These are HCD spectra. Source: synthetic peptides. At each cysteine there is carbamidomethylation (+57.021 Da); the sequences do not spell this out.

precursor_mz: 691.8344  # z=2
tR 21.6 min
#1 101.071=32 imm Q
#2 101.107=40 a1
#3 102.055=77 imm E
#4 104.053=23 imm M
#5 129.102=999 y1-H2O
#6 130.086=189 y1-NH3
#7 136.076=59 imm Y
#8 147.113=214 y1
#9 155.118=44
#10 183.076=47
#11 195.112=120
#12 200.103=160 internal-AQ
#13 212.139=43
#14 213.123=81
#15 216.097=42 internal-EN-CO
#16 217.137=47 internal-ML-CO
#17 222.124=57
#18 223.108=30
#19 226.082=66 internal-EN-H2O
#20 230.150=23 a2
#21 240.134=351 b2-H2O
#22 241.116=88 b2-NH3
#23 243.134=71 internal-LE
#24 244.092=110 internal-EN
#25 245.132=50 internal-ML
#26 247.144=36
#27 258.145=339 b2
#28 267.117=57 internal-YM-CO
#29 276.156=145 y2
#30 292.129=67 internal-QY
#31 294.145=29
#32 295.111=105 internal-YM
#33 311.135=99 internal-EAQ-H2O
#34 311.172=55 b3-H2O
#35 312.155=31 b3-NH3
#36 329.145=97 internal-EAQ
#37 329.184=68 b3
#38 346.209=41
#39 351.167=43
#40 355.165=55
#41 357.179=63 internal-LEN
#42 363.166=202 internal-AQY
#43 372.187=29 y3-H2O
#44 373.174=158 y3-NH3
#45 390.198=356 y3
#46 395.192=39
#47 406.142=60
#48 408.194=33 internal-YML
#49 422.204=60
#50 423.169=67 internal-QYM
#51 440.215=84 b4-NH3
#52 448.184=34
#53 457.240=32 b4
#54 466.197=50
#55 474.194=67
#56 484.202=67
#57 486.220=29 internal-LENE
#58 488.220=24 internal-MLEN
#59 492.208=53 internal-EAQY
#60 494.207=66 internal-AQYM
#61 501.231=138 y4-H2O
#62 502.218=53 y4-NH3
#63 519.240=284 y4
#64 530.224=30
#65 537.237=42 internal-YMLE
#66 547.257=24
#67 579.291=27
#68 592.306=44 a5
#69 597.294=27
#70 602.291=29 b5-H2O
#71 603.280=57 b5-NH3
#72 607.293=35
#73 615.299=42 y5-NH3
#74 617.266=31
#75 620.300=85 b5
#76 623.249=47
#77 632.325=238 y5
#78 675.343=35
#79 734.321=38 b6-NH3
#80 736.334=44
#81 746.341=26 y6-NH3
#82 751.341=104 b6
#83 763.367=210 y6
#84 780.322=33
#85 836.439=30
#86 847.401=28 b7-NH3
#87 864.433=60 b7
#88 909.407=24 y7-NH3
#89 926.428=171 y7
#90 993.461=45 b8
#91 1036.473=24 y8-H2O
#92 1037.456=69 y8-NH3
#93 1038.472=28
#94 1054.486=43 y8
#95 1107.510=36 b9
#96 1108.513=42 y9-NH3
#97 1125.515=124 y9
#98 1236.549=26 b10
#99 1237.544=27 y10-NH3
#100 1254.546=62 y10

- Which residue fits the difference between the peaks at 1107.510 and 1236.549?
  The gap amounts to 129.039; the matching residue is glutamate (E) at residue mass 129.043.

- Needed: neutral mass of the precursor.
  1381.654 Da, found by subtracting 1.00728 from the m/z and multiplying the difference by 2.

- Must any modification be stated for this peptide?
  No, nothing to report.

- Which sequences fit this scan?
  KEAQYMLENEK 0.99

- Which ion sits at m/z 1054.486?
  The peak at m/z 1054.486 is the ion y8, which here means the last 8 residues (QYMLENEK), charge 1+.

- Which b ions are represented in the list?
  b2, b3, b4, b5, b6, b7, b8, b9 and b10.